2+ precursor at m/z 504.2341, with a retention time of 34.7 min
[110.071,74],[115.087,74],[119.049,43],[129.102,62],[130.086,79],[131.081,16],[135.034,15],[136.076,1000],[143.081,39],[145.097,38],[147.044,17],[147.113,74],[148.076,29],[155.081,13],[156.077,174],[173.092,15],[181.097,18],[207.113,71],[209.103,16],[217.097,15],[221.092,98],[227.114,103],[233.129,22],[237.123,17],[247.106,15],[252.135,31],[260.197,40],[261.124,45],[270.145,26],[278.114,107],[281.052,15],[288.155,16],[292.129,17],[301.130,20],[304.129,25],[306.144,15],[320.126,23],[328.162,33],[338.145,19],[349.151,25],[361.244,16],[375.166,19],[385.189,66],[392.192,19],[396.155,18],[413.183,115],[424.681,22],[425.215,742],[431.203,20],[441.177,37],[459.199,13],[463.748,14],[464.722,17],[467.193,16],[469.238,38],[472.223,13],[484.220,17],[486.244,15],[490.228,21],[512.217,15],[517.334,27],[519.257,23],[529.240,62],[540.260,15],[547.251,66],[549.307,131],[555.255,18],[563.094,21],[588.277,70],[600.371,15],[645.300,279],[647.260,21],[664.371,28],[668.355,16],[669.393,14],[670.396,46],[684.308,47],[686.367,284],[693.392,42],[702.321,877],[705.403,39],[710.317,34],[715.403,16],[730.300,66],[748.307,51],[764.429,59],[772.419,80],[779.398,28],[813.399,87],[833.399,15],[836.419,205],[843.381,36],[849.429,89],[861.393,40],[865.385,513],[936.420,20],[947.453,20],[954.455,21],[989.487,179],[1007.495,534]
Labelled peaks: imm H (110.071) | a2+ (115.087) | imm Y (136.076) | b2+ (143.081) | TA-CO internal (145.097) | TA-H2O internal (155.081) | y1+ (156.077) | TA internal (173.092) | y2-H2O+ (209.103) | YG internal (221.092) | y2+ (227.114) | YP-CO internal (233.129) | PTA-H2O internal (252.135) | YP internal (261.124) | PTA internal (270.145) | YGG internal (278.114) | AYG internal (292.129) | b3+ (306.144) | y3+ (328.162) | AYGG internal (349.151) | GGYP internal (375.166) | y4+ (425.215) | YGGY internal (441.177) | y5+ (588.277) | y6+ (645.300) | y7-H2O+ (684.308) | y7+ (702.321) | y8+ (865.385) | y9+ (936.420)
Candidate: AAYGGYPTAH (prob. 99%)
Precursor error: +2.8 ppm | Matched intensity: 57% | Bonds covered: 9 of 9 | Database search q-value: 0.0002 | Source protein: Zinc finger RNA-binding protein (ZFR, Q96KR1) | Location: 104-113 | Observed mass: 1006.454 Da
Further peaks fit a co-eluting peptide: GTYHGMTLK (2+), giving y1+ (147.113) | y2+ (260.197) | y3+ (361.244) | b4+ (459.199) | y5+ (549.307) | b6+ (647.260) | y6+ (686.367) | b7+ (748.307) | y7+ (849.429) | b8+ (861.393)

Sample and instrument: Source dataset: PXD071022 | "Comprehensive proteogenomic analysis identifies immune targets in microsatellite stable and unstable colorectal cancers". Organism of origin: Homo sapiens. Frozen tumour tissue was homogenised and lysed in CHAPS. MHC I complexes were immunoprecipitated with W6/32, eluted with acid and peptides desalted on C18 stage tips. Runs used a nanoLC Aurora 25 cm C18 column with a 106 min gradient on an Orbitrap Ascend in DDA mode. Conditions of this sample: material: primary tumor tissue (colon); clinical group: colorectal adenocarcinoma; extract: HLA class I peptides (W6/32 immunoprecipitation). Enzyme field: none; sample not digested. MS instrument: Orbitrap Ascend.